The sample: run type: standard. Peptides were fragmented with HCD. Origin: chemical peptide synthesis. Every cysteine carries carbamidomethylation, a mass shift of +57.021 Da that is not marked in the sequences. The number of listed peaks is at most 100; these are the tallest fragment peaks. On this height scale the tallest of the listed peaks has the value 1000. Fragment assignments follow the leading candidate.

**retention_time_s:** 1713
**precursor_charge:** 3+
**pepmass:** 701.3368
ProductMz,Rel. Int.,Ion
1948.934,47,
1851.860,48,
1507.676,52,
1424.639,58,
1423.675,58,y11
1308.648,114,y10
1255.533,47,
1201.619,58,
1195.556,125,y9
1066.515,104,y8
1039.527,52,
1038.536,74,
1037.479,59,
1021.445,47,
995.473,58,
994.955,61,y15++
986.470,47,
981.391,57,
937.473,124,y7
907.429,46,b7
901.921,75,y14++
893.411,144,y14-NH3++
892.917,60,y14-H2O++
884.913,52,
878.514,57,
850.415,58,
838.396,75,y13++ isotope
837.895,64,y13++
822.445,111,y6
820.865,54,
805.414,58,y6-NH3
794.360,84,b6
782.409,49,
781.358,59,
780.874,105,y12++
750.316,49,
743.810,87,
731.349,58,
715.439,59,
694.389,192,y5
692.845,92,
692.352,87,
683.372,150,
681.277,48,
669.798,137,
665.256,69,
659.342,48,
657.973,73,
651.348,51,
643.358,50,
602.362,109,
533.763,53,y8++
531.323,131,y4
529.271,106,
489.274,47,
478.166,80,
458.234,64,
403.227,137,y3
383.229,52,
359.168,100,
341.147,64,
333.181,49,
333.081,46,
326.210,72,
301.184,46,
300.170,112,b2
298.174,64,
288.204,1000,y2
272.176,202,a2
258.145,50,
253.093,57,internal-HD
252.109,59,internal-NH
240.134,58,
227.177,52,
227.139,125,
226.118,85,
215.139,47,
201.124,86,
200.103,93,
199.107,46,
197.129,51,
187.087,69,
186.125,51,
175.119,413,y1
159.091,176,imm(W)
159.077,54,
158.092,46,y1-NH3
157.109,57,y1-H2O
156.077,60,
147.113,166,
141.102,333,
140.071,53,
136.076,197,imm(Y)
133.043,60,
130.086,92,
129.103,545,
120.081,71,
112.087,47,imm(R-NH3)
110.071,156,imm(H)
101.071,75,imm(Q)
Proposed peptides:
#1 IWQNHDIEEDQYKDLR: 0.99
Molecular formula: C92H136N26O31
Calculated mass: 2100.9865 Da
Share of listed intensity explained: 46%
Precursor neutral mass: 2100.989 Da